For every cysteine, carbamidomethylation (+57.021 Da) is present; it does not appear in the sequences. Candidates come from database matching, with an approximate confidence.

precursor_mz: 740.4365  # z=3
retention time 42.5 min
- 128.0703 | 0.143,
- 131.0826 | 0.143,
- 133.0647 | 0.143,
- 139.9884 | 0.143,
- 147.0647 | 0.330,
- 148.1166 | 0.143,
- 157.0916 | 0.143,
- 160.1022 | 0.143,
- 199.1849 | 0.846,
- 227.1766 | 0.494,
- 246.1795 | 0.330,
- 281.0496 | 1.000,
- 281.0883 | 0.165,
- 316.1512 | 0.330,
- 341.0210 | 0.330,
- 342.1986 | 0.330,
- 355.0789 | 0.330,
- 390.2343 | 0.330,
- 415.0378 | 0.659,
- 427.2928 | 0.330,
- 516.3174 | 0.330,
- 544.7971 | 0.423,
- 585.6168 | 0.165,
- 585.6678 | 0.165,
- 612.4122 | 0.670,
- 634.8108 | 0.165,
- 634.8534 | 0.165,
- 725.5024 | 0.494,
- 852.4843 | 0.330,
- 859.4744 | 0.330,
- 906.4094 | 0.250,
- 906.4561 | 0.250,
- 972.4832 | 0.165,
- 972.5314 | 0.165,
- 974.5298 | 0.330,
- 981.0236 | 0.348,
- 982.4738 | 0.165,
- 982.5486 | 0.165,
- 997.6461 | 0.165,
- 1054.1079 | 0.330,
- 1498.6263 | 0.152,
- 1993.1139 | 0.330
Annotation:
b2	227.1766
y2	246.1795
b3	342.1986
y6	612.4122
y7	725.5024
y17	1993.1139
Ranked matches: {"ILDLYTKIYEELLAVPVVK": "90%"}
Modifications: none | Molecular formula: C107H175N21O29 | Mass error: +0.5 ppm | Bonds covered: 5 of 18 | Measured neutral mass: 2218.288 Da | Order not fixed by the main ion series: L4-L12, A14-V17, V18-K19

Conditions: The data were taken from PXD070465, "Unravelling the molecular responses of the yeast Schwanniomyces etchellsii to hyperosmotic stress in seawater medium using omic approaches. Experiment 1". The sample: organism: Schwanniomyces etchellsii; strain: CECT 11406; material: yeast cells. The sample was digested using trypsin. Acquired on TripleTOF 6600+.